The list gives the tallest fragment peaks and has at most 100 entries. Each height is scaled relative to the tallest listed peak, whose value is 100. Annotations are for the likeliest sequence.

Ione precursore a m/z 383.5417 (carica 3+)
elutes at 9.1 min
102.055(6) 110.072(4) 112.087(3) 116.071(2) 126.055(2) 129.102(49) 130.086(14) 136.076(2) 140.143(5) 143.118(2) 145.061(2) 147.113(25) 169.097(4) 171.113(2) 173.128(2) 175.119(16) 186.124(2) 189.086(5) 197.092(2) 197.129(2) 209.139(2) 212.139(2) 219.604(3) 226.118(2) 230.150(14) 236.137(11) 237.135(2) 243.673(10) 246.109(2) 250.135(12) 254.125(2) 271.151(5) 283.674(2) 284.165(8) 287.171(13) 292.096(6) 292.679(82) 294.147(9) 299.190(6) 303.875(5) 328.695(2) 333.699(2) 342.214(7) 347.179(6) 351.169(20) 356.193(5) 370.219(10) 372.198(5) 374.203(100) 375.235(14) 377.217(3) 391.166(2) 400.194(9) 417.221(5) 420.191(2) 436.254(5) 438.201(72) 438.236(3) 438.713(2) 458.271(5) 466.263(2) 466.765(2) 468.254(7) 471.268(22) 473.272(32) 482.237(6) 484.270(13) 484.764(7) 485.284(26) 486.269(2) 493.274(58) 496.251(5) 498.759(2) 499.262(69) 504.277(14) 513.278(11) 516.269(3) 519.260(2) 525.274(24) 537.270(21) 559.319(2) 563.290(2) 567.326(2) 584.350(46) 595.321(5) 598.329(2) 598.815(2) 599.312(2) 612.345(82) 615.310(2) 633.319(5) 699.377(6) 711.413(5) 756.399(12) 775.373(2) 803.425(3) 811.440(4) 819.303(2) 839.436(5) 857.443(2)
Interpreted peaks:
- 147.113: y1
- 294.147: y2
- 351.169: y3
- 438.201: y4
- 219.604: y4^2+
- 537.270: y5
- 468.254: y8^2+
- 525.274: y9^2+
- 370.219: b3
- 499.262: b4
- 250.135: b4^2+
- 612.345: b5
- 711.413: b6
- 129.102: y1-H2O
- 130.086: y1-NH3
- 230.150: y2-CH4SO
- 287.171: y3-CH4SO
- 374.203: y4-CH4SO
- 420.191: y4-H2O
- 473.272: y5-CH4SO
- 519.260: y5-H2O
- 436.254: y8-CH4SO^2+
- 493.274: y9-CH4SO^2+
- 516.269: y9-H2O^2+
- 197.092: b2-NH3
- 482.237: b4-NH3
- 595.321: b5-NH3
- 186.124: a2
- 471.268: a4
- 584.350: a5
- 292.096: int(SGM[+15.9949])
- 391.166: int(VSGM[+15.9949])
- 400.194: int(NRE)
- 513.278: int(NREI)
- 102.055: imm E
- 112.087: imm R-NH3
Peptide matches: {"VNREIVSGM[+15.9949]K": 0.99}
Calculated mass: 1147.6019 Da; Error: +1.2 ppm; Matched intensity: 67%; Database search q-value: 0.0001; Observed mass: 1147.603 Da; Residues the ladder does not order: none

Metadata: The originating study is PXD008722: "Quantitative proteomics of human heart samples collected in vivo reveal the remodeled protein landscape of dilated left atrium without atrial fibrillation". Sample from Homo sapiens. The digest was prepared with trypsin. Acquisition details: instrument Q Exactive, fragmentation HCD.